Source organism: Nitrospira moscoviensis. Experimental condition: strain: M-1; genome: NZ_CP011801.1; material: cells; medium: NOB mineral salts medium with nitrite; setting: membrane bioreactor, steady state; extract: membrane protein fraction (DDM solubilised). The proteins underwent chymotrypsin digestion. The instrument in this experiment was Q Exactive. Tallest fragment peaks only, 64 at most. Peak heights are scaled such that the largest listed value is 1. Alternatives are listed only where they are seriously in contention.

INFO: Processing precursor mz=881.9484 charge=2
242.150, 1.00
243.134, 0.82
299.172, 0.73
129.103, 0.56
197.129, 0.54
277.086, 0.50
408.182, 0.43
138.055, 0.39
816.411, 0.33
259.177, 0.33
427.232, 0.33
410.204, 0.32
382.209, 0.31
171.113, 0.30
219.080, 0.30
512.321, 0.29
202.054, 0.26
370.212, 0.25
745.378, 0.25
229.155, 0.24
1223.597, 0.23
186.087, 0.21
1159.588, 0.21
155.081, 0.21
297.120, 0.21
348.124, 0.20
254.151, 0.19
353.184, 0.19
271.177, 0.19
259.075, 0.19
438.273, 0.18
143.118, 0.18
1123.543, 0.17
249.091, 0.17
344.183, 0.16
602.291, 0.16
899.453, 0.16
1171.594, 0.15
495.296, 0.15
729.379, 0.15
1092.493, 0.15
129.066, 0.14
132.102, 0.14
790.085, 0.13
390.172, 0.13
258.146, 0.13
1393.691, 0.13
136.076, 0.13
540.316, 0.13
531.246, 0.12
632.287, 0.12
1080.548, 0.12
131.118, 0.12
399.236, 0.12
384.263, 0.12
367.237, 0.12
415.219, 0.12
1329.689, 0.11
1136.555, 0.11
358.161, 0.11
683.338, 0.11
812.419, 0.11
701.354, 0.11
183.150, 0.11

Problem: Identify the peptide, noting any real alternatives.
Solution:
1. AGLQGISGEKETLAM[+15.9949]EL [0.99]

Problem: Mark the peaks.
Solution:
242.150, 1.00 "b3+"
243.134, 0.82 "y2-H2O+"
299.172, 0.73 "GLQ internal"
129.103, 0.56 "unknown"
197.129, 0.54 "unknown"
277.086, 0.50 "unknown"
408.182, 0.43 "y3+"
138.055, 0.39 "unknown"
816.411, 0.33 "b16++"
259.177, 0.33 "unknown"
427.232, 0.33 "b5+"
410.204, 0.32 "b5-NH3+"
382.209, 0.31 "unknown"
171.113, 0.30 "unknown"
219.080, 0.30 "unknown"
512.321, 0.29 "a6+"
202.054, 0.26 "unknown"
370.212, 0.25 "b4+"
745.378, 0.25 "unknown"
229.155, 0.24 "unknown"
1223.597, 0.23 "y11+"
186.087, 0.21 "unknown"
1159.588, 0.21 "y11-CH4SO+"
155.081, 0.21 "unknown"
297.120, 0.21 "unknown"
348.124, 0.20 "AM[+15.9949]E internal"
254.151, 0.19 "unknown"
353.184, 0.19 "b4-NH3+"
271.177, 0.19 "unknown"
259.075, 0.19 "unknown"
438.273, 0.18 "unknown"
143.118, 0.18 "unknown"
1123.543, 0.17 "unknown"
249.091, 0.17 "unknown"
344.183, 0.16 "y3-CH4SO+"
602.291, 0.16 "unknown"
899.453, 0.16 "unknown"
1171.594, 0.15 "b12+"
495.296, 0.15 "unknown"
729.379, 0.15 "unknown"
1092.493, 0.15 "unknown"
129.066, 0.14 "b2+"
132.102, 0.14 "y1+"
790.085, 0.13 "unknown"
390.172, 0.13 "y3-H2O+"
258.146, 0.13 "GIS internal"
1393.691, 0.13 "y13+"
136.076, 0.13 "unknown"
540.316, 0.13 "b6+"
531.246, 0.12 "unknown"
632.287, 0.12 "unknown"
1080.548, 0.12 "unknown"
131.118, 0.12 "unknown"
399.236, 0.12 "a5+"
384.263, 0.12 "unknown"
367.237, 0.12 "unknown"
415.219, 0.12 "y4-CH4SO+"
1329.689, 0.11 "y13-CH4SO+"
1136.555, 0.11 "y10+"
358.161, 0.11 "unknown"
683.338, 0.11 "unknown"
812.419, 0.11 "unknown"
701.354, 0.11 "unknown"
183.150, 0.11 "unknown"

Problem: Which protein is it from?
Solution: Putative Outer membrane protein, OmpA/MotB family (NITMOv2_0198, A0A0K2G6R5), residues 218 to 234.